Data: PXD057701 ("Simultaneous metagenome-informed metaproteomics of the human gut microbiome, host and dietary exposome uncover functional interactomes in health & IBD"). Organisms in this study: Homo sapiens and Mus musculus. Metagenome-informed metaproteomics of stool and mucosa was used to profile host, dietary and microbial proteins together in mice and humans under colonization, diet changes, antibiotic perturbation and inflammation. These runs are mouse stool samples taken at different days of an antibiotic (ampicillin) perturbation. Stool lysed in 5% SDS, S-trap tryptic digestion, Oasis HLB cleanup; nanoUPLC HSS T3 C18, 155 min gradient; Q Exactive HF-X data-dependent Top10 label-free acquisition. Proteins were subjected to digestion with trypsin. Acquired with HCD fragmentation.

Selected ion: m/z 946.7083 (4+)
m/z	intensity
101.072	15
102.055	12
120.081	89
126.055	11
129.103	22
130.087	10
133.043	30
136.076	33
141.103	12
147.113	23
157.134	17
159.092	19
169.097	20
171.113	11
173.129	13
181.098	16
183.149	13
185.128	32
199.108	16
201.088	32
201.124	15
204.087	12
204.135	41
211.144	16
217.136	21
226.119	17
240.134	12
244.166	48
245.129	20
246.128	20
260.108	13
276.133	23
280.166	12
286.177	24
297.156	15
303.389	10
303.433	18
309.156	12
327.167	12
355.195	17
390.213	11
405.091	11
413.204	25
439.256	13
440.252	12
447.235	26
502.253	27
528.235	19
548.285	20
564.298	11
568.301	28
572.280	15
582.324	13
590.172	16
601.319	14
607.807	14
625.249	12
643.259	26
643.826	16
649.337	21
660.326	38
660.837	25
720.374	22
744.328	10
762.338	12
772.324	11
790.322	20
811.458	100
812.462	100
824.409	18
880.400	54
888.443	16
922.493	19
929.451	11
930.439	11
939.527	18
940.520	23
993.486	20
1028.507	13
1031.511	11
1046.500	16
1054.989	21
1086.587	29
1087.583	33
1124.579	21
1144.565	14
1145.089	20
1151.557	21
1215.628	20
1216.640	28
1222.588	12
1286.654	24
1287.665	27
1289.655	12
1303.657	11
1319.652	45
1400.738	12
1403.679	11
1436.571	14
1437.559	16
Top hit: LATPAQFSETVSAVC[+57.0215]LPTVDDDFPAGTLC[+57.0215]ATTGWGK
Match confidence: very high
PTMs: carbamidomethylation on C15 and carbamidomethylation on C29; Theoretical neutral mass: 3782.7808 Da; Matched intensity: 38%; Organism: Mus musculus
Fragment ions: imm Q 101.072, imm E 102.055, imm F 120.081, y_1-H2O 129.103, y_1-NH3 130.087, imm C(cam) 133.043, y_1 147.113, a_2 157.134, imm W 159.092, b_2 185.128, y_2 204.135, internal PAG 226.119, b_3 286.177, internal PAQ 297.156, internal PAGT 327.167, y_3 390.213, internal PTVD 413.204, internal PAGTL 440.252, y_4 447.235, internal PTVDD 528.235, y_5 548.285, b_6 582.324, internal PTVDDD 643.259, y_6 649.337, y_13(2+) 660.326, y_7 720.374, y_8 880.400, y_9 993.486, b_10-H2O 1028.507, y_20(2+) 1054.989, y_11 1151.557, y_12 1222.588, b_13 1303.657, y_13 1319.652